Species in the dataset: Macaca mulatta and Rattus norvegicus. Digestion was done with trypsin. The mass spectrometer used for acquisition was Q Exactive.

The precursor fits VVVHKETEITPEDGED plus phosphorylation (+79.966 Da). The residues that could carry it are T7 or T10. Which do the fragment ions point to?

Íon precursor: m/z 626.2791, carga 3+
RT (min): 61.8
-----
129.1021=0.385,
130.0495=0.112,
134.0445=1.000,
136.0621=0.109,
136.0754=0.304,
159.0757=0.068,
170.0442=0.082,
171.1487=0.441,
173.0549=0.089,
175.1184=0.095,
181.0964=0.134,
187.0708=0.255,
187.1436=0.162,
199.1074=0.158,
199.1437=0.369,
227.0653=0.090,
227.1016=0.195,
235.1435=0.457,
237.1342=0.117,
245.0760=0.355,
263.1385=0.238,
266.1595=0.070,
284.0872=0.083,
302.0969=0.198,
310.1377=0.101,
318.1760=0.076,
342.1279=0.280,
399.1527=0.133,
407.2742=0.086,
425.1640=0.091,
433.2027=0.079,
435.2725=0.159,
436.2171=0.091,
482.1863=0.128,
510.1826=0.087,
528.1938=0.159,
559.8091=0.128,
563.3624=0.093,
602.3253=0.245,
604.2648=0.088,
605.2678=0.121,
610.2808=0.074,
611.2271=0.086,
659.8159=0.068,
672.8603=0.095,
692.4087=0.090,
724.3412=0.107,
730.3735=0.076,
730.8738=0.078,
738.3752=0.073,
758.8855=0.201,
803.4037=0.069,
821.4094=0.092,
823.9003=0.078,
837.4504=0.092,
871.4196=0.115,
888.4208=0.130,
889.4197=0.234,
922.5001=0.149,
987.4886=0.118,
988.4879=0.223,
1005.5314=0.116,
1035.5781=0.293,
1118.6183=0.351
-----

The modified residue is T10: VVVHKETEIT(+79.97)PEDGED. The ion evidence from b_8 at 922.5001 and b_9 at 1035.5781 matches a modified T10 and not a modification on T7.

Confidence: 0.99
Matched peaks: 134.0445 [y_1] | 171.1487 [a_2] | 199.1437 [b_2] | 245.0760 [y_2-H2O] | 302.0969 [y_3-H2O] | 342.1279 [internal PED] | 399.1527 [internal PEDG] | 407.2742 [a_4] | 435.2725 [b_4] | 528.1938 [internal PEDGE] | 559.8091 [b_10-H3PO4^2] | 563.3624 [b_5] | 672.8603 [b_12-H3PO4^2] | 692.4087 [b_6] | 730.3735 [b_13-H3PO4^2] | 730.8738 [b_13-H3PO4^2 13C] | 758.8855 [b_14-H3PO4^2] | 922.5001 [b_8] | 1035.5781 [b_9] | 1118.6183 [b_10-H3PO4]